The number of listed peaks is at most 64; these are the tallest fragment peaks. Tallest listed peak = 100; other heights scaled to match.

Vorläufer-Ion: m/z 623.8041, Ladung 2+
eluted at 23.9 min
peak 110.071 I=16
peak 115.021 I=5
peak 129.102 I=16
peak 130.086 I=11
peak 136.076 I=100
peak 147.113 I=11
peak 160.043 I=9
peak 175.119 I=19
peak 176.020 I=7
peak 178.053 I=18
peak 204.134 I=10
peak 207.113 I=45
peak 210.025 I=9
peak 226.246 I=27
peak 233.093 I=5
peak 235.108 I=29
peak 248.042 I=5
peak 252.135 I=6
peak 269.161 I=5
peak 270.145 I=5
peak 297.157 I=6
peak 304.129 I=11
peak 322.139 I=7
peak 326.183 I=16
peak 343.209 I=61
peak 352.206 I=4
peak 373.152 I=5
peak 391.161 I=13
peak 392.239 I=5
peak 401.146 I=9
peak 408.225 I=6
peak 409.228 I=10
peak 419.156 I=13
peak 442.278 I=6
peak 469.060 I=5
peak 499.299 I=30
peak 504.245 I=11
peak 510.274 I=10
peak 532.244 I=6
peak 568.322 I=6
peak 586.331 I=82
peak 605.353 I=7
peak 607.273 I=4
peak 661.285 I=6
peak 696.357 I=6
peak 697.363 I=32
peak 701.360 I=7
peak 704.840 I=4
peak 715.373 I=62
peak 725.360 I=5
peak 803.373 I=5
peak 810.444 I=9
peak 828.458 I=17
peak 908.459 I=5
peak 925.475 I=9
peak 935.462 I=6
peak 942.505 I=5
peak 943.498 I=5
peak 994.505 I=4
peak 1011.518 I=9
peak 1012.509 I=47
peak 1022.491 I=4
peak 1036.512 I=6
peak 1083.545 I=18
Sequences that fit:
1) YASN(-17.03)LESGVPAR (75%)
Explained peaks: 136.076 imm. Y, 175.119 y_1, 207.113 a_2, 235.108 b_2, 304.129 b_3-H2O, 322.139 b_3, 326.183 y_3-NH3, 343.209 y_3, 391.161 a_4, 401.146 b_4-H2O, 419.156 b_4, 442.278 y_4, 499.299 y_5, 504.245 a_5, 532.244 b_5, 568.322 y_6-H2O, 586.331 y_6, 661.285 b_6, 697.363 y_7-H2O, 715.373 y_7, 810.444 y_8-H2O, 828.458 y_8, 925.475 y_9, 994.505 y_10-H2O, 1012.509 y_10, 1083.545 y_11

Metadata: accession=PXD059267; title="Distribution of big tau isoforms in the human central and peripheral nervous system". Sample organism: Homo sapiens. Proteolysis: trypsin. Peptides were fragmented with HCD and the spectra were recorded on Orbitrap Exploris 480.